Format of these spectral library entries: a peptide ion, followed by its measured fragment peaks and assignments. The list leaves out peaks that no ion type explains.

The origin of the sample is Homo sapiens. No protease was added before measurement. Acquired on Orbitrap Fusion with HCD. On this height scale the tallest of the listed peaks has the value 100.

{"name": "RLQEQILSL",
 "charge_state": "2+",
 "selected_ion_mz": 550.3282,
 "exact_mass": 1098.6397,
 "productMz": [86.096,881.518,768.435,219.134,655.352,132.102,270.193,740.440,484.780,527.294,201.123,441.264,853.523,84.044,627.357,255.145,101.071,968.552,332.218,384.721],
 "int": [100,49,38,36,30,23,22,21,16,12,11,11,11,9,6,6,5,5,4,4],
 "assignment": ["imm. L/I","b7","b6","y2","b5","y1","b2","a6","b8^2","b4","y2-18","b7^2","a7","imm. E-18","a5","b4-18^2","imm. Q","b8","y3","b6^2"]}
Probability: 0.99

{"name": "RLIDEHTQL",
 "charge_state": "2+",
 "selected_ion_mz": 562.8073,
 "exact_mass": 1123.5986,
 "productMz": [110.072,498.307,627.351,497.264,553.806,86.097,764.411,488.258,424.229,382.709,599.356,433.237,243.136,481.280,242.152,84.045,101.071,230.115,736.417,132.103,847.450,253.168,865.460,102.055,267.111,610.326,383.280,260.162],
 "int": [100,53,42,29,26,22,18,15,14,14,14,13,13,11,10,9,8,8,8,7,7,7,7,6,6,5,5,4],
 "assignment": ["imm. H","b4","b5","b8^2","precursor-18^2","imm. L/I","b6","b8-18^2","b7-18^2","b6^2","a5","b7^2","y2-17","b4-17","y2-18","imm. E-18","imm. Q","int. TQ","a6","y1","b7-18","b2-17","b7","imm. E","int. EH","b5-17","b3","y2"]}
Probability: 0.99

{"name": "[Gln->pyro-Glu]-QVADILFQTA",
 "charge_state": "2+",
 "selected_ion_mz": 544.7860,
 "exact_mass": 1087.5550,
 "productMz": [397.176,510.262,482.266,623.347,86.097,183.115,191.105,561.310,579.321,120.082,282.148,187.073,448.224,276.137,301.154,90.056,466.235,84.045,319.165,211.110,770.417,201.125,692.406,674.395,254.153,101.072,389.223,490.272,369.181,233.167,999.526,789.423,173.094,300.159,229.121,261.163,302.138,377.186,342.206,807.433,159.078,212.105,535.786,230.116,413.244,227.178],
 "int": [100,81,50,46,45,43,42,38,35,35,29,27,25,24,21,20,20,17,15,15,15,14,13,13,13,13,13,13,12,12,11,11,9,8,8,7,6,6,6,5,5,5,5,5,4,4],
 "assignment": ["b4","b5","a5","b6","imm. L/I","a2","y2","y5-18","y5","imm. F","b3","int. AD","y4-18","int. FQ","y3-18","y1","y4","a1","y3","b2","b7","int. DI-28","y6","y6-18","a3","imm. Q","int. LFQ","int. LFQT","a4","int. LF-28","b9","y7-18","y2-18","int. ADI","int. DI","int. LF","y3-17","int. FQT","int. DIL","y7","int. AD-28","int. QT-18","precursor-18^2","int. QT","int. ADIL","int. IL"]}
Probability: 0.99

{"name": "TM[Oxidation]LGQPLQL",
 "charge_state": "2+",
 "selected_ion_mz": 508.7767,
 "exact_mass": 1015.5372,
 "productMz": [86.096,547.255,242.150,84.044,101.071,249.090,470.298,260.161,132.102,243.134,339.203,757.391,362.175,483.257,644.309],
 "int": [100,69,50,47,42,41,41,41,32,32,25,16,13,8,7],
 "assignment": ["imm. L/I","b5","y2-18","imm. Q-17","imm. Q","b2","y4","y2","y1","y2-17","int. QPL","b7","b3","b5-64","b6"]}
Probability: 0.99

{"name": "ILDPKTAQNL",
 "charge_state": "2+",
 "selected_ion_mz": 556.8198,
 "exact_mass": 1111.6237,
 "productMz": [86.096,771.436,886.463,199.181,227.176,342.203,867.493,226.155,982.521,84.081,548.309,491.271,246.145,754.410,229.118,84.044,869.437,526.300,999.547,640.341,87.055,132.102,101.071,327.203,442.231,482.763,443.735,981.535,341.182,753.425,213.087,228.135,674.380,398.240,301.152],
 "int": [100,52,40,38,27,16,12,11,11,10,10,9,9,8,7,7,6,6,6,6,6,5,4,4,3,3,2,2,2,2,2,2,2,2,2],
 "assignment": ["imm. L/I","y7","y8","a2","b2","b3","b8","int. PK","y9-17","imm. K-17","precursor-17^2","b9^2","y2","y7-17","y2-17","imm. Q-17","y8-17","int. PKTAQ","y9","int. PKTAQN","imm. N","y1","imm. Q","int. PKT","int. DPKT","b9-17^2","y8^2","b9","int. DPK","y7-18","int. DP","y2-18","y6","int. PKTA","int. TAQ"]}
Probability: 0.99

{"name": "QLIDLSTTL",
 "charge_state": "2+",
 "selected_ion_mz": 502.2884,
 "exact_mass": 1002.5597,
 "productMz": [86.096,132.102,233.150,452.250,229.118,493.280,214.155,753.413,470.261,854.458,242.150,201.123,771.423,453.235,224.139,583.345,652.366,215.139,84.044,342.203,670.376,565.333,101.071,338.207,355.234,421.229,337.223],
 "int": [100,50,30,14,12,11,10,9,9,9,8,8,7,7,7,7,6,6,5,5,5,4,4,4,4,3,3],
 "assignment": ["imm. L/I","y1","y2","b4-18","int. ID","precursor-18^2","a2","b7-18","b4","b8-18","b2","int. LS","b7","b4-17","b2-18","b5","b6-18","y2-18","imm. Q-17","int. LID","b6","b5-18","a1","b3-17","b3","y4","b3-18"]}
Probability: 0.99